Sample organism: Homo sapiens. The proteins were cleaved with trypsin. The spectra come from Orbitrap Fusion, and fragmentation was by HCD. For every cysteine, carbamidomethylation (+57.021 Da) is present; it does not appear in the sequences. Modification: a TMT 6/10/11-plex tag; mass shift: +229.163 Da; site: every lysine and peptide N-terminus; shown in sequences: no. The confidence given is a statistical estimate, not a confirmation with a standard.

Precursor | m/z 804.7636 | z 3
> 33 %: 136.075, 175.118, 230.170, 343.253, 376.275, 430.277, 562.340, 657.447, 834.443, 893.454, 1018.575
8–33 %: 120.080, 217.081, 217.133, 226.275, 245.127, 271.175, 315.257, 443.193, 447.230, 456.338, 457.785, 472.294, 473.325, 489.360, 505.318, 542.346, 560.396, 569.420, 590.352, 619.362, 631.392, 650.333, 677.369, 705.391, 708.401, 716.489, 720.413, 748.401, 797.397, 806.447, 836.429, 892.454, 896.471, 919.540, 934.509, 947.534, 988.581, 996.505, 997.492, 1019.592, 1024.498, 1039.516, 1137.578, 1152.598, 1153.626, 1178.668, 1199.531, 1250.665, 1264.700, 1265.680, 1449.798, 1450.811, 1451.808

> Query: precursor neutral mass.
Subtract 1.00728 from the m/z and multiply the result by 3: 2411.269 Da.

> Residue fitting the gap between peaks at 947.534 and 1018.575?
A residue mass of 71.037, that of alanine (A), matches the observed gap of 71.041.

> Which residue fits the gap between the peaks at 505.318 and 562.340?
The observed gap, 57.022, agrees with the residue mass of glycine (G), 57.021.

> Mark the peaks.
y1+ (376.275), y2+ (505.318), y3+ (562.340), y4+ (677.369), y5+ (748.401), y7+ (934.509), b2+ (472.294), b3+ (619.362), b4+ (720.413), b5+ (834.443), b6+ (947.534), b7+ (1018.575), a6+ (919.540), immonium F (120.080), tag ion (230.170)

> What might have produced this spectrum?
EIFTNLAPFSEVSADGEK - firm

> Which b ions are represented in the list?
b2, b3, b4, b5, b6 and b7.

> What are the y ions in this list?
y1, y2, y3, y4, y5 and y7.